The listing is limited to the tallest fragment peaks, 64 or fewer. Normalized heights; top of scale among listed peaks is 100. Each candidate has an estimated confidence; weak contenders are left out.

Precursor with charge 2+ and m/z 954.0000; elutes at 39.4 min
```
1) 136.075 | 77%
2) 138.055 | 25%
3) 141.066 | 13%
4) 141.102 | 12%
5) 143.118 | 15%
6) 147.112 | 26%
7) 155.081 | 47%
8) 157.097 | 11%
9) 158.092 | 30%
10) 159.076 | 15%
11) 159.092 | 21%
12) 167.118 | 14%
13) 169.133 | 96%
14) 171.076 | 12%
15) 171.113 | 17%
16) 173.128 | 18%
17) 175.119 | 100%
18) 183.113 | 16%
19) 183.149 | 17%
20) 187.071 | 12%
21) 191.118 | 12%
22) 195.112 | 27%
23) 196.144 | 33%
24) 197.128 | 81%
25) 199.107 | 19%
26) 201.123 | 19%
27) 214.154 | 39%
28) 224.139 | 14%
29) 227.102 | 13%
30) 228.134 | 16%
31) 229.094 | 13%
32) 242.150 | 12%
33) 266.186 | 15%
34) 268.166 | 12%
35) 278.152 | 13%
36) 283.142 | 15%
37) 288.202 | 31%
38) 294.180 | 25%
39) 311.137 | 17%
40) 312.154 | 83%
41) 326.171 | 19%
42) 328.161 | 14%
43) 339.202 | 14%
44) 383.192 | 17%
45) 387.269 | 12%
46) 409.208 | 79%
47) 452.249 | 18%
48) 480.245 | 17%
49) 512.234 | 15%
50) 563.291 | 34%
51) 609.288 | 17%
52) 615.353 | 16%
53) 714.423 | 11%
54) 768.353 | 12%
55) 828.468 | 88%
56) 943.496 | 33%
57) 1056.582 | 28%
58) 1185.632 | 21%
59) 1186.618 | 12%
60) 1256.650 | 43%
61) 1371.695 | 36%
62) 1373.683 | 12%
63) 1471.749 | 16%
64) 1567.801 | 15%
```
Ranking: {"QLPPVDAELDNVNNVLR as its M+1 isotope": "90%"}
Intensity explained: 48%; Cleavages seen: 13 of 16; Organism: Homo sapiens; Measured neutral mass: 1905.985 Da (M+1 peak); Order taken from the database: Q1-L2, P4-V5
Peak identities:
158.092 y1-NH3
175.119 y1
214.154 a2
224.139 b2-H2O
242.150 b2
288.202 y2
294.180 internal-PPV
312.154 internal-PVD
328.161 internal-NVN
339.202 b3
383.192 internal-PVDA
387.269 y3
409.208 internal-PPVD
480.245 internal-PPVDA
512.234 internal-PVDAE
609.288 internal-PPVDAE
615.353 y5
714.423 y6
828.468 y7
943.496 y8
1056.582 y9
1185.632 y10
1256.650 y11
1371.695 y12
1567.801 y14

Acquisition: The analysed material came from Homo sapiens. Experimental condition: material: urinary exosomes. Digestion was done with trypsin. The fragments were produced by HCD.